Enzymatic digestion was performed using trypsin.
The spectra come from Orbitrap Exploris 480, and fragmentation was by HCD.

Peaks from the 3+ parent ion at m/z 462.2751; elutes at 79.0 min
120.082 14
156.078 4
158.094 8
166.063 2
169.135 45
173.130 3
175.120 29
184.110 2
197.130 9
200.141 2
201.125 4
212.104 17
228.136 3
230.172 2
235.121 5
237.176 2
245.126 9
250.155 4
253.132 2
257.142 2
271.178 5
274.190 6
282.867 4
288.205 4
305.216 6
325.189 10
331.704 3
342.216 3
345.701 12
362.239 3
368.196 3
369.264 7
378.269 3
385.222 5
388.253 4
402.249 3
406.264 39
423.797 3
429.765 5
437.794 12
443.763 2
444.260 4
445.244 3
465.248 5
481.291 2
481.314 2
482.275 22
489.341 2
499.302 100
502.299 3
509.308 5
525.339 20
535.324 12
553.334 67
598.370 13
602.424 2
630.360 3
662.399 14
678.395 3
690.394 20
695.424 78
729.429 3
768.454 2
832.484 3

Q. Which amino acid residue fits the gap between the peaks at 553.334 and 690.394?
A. The peaks are 137.060 apart, matching histidine (H) with residue mass 137.059.

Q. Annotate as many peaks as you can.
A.
ion	m/z
y4	499.302
y6	695.424
b2	553.334
internal PV-CO	169.135
b1	406.264
y1	175.120
y4-NH3	482.275
a2	525.339
b3	690.394
internal PN	212.104
Imm-F	120.082
a3	662.399
y5	598.370
b3++	345.701
b2-H2O	535.324
internal PNL	325.189
internal PV	197.130
y1-NH3	158.094
tag ion	305.216
internal HP	235.121
y2-NH3	271.178
y3-NH3	385.222
y4++	250.155
y2	288.205
y3	402.249
y6-NH3	678.395
a1	378.269
y7	832.484
internal NL	228.136
internal NL-CO	200.141
internal PN-CO	184.110
b5++	443.763
y4-H2O	481.291

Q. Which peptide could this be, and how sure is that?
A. [TMTpro]-TFHPVPNLR 99%

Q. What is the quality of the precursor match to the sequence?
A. The error is +6.3 ppm, given a calculated m/z of 462.2722.

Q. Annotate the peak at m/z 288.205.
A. Peak at m/z 288.205, assigned y2: the last 2 residues (LR), charge 1+.

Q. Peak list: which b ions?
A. b1, b2, b3 and b5.